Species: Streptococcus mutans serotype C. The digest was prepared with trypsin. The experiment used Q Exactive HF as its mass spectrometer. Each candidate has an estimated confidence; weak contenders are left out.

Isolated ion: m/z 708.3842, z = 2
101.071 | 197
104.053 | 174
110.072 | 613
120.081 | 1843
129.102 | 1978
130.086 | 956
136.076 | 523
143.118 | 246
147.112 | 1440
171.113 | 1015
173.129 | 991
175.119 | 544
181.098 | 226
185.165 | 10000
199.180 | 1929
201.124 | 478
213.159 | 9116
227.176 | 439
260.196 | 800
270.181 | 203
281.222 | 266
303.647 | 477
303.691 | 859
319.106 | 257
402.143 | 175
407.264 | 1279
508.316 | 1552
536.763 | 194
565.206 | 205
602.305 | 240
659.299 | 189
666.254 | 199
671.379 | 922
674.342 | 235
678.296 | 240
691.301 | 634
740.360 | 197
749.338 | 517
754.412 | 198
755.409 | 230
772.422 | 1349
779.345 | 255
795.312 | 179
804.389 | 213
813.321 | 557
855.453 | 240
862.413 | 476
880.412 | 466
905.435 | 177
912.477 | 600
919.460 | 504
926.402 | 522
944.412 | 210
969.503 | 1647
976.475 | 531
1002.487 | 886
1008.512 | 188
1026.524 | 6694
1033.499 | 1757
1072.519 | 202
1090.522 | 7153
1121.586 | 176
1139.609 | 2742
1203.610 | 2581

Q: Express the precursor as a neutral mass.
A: 1414.754 Da. Working: subtract the proton mass 1.00728 from the m/z, then multiply by 2.

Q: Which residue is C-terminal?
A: The residue is lysine (K).

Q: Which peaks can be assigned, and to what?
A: y1 +K at 147.112, y2 +L at 260.196, y3 +F at 407.264, y4 +T at 508.316, y5 +Y at 671.379, y6 +T at 772.422, y7 +M[Oxidation] at 919.460, y8 +G at 976.475, y9 +G at 1033.499, y10 +G at 1090.522, y11 +I at 1203.610, y11++ at 602.305, b2 +VL at 213.159, y1-H2O at 129.102, y1-NH3 at 130.086, y6-H2O at 754.412, y7-CH4SO at 855.453, y8-CH4SO at 912.477, y9-CH4SO at 969.503, y10-CH4SO at 1026.524, y10-H2O at 1072.519, y10-H2O++ at 536.763, y11-CH4SO at 1139.609, a2 at 185.165, IG-CO internal at 143.118, IG internal at 171.113, LI-CO internal at 199.180, LI internal at 227.176, GGGM[Oxidation] internal at 319.106, Imm-M at 104.053, Imm-F at 120.081, Imm-Y at 136.076

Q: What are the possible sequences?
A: VLIGGGM[Oxidation]TYTFLK (99%)